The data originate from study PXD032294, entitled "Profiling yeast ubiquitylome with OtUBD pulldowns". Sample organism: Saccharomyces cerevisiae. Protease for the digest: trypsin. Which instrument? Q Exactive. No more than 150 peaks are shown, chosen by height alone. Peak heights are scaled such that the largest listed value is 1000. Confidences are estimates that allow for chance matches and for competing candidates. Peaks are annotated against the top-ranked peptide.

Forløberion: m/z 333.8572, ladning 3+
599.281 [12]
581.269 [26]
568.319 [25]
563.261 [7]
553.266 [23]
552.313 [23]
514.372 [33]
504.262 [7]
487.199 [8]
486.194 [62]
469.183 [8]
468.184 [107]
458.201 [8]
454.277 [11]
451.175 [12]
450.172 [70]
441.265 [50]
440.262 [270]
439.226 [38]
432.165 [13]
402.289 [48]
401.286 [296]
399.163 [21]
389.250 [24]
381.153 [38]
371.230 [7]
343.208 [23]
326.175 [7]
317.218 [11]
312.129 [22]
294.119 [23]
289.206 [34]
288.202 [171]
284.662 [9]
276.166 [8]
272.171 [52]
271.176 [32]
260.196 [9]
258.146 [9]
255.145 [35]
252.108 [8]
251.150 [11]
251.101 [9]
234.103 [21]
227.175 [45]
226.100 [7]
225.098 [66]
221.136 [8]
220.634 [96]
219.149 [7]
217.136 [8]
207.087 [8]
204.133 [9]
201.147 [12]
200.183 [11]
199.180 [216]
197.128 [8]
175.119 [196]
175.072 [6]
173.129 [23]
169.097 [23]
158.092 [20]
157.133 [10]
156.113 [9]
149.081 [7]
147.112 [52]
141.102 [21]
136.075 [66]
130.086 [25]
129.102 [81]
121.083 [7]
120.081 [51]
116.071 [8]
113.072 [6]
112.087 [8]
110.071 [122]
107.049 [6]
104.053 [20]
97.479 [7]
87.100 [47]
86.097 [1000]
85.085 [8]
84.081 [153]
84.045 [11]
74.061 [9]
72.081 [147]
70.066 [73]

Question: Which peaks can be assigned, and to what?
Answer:
* 175.119 = y1 +R
* 288.202 = y2 +L
* 401.286 = y3 +I
* 201.147 = y3 2+
* 514.372 = y4 +I
* 225.098 = b2 +HS
* 312.129 = b3 +S
* 399.163 = b4 +S
* 486.194 = b5 +S
* 599.281 = b6 +I
* 158.092 = y1-NH3
* 271.176 = y2-NH3
* 207.087 = b2-H2O
* 294.119 = b3-H2O
* 381.153 = b4-H2O
* 468.184 = b5-H2O
* 581.269 = b6-H2O
* 458.201 = a5
* 175.072 = internal-SS
* 199.180 = internal-II-CO
* 227.175 = internal-II
* 86.097 = immonium L/I
* 110.071 = immonium H
* 112.087 = immonium R-NH3
* 87.100 = immonium L/I 13C
* 200.183 = internal-II-CO 13C
* 226.100 = b2 13C
* 289.206 = y2 13C
* 402.289 = y3 13C
* 469.183 = b5-H2O 13C
* 487.199 = b5 13C

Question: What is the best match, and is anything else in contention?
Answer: HSSSSIILR
Confidence: 99%
Next best: none close